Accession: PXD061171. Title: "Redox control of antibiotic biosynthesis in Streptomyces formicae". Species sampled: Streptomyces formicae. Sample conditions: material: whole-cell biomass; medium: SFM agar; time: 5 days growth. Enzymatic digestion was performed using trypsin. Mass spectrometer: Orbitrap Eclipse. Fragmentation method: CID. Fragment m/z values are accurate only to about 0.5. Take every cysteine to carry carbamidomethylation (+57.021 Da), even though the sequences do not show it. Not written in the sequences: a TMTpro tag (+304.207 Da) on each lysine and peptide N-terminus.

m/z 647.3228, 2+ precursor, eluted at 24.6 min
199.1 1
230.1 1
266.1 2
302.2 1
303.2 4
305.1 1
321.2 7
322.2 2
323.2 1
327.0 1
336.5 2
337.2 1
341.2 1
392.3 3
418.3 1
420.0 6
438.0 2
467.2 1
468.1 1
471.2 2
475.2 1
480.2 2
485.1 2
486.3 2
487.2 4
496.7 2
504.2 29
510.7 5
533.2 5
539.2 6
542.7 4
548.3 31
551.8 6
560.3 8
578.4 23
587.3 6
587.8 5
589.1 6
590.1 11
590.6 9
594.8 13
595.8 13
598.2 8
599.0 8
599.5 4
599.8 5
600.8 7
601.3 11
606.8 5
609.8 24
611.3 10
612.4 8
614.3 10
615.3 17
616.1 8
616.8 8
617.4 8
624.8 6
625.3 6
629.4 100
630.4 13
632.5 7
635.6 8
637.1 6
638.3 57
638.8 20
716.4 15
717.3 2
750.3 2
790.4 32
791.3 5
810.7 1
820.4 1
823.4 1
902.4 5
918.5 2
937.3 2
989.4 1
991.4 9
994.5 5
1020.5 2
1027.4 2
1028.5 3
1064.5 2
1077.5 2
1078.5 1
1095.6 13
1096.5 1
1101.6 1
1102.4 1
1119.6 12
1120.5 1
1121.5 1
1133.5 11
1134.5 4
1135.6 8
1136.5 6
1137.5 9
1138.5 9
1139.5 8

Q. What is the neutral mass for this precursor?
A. Using (m/z − 1.00728) × 2, the mass is 1292.631 Da.

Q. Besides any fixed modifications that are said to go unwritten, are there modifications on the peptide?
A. No, none.

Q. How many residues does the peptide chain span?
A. 9 residues long.

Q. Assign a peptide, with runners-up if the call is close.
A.
1. SGEPDQNSR: 0.95

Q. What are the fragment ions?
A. {"504.2": "y4+", "716.4": "y6+", "902.4": "y8+", "392.3": "b1+", "578.4": "b3+", "790.4": "b5+", "1119.6": "b8+", "486.3": "y4-H2O+", "487.2": "y4-NH3+", "601.3": "y5-H2O+", "560.3": "b3-H2O+", "638.3": "prec-H2O++", "717.3": "y6+ M+1", "791.3": "b5+ M+1", "1120.5": "b8+ M+1"}